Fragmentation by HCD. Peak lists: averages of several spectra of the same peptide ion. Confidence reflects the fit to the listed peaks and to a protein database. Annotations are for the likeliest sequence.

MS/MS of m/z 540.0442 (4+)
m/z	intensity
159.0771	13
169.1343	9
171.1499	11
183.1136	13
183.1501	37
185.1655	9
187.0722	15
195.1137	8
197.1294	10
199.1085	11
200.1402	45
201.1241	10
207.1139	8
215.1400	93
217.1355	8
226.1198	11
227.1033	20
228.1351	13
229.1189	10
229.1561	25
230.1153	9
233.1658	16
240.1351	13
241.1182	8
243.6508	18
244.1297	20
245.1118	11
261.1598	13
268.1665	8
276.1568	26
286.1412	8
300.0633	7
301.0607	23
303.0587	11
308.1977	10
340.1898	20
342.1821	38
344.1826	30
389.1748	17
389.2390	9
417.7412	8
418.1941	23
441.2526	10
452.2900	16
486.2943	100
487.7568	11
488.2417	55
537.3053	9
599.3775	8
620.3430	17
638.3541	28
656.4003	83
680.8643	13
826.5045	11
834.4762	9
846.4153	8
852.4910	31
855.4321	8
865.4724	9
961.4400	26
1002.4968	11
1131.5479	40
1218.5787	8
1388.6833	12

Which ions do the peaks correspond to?
- 228.1351: internal-GIG
- 243.6508: y4++
- 268.1665: internal-GLP
- 276.1568: y2
- 286.1412: b3
- 340.1898: internal-PIE
- 389.2390: y3
- 486.2943: y4
- 599.3775: y5
- 656.4003: y6
- 826.5045: y8
- 855.4321: b8
- 1002.4968: b9
- 1131.5479: b10
- 1388.6833: b13

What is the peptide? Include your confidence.
AVDNALRDFELSGIGLPIEK (prob. 0.99)

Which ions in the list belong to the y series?
y2, y3, y4, y5, y6 and y8.

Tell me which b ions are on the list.
b3, b8, b9, b10 and b13.

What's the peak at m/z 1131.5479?
m/z 1131.5479 represents b10, namely the first 10 residues (AVDNALRDFE), charge 1+.

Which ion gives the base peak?
At m/z 486.2943 the ion is y4, which denotes the last 4 residues (PIEK), charge 1+.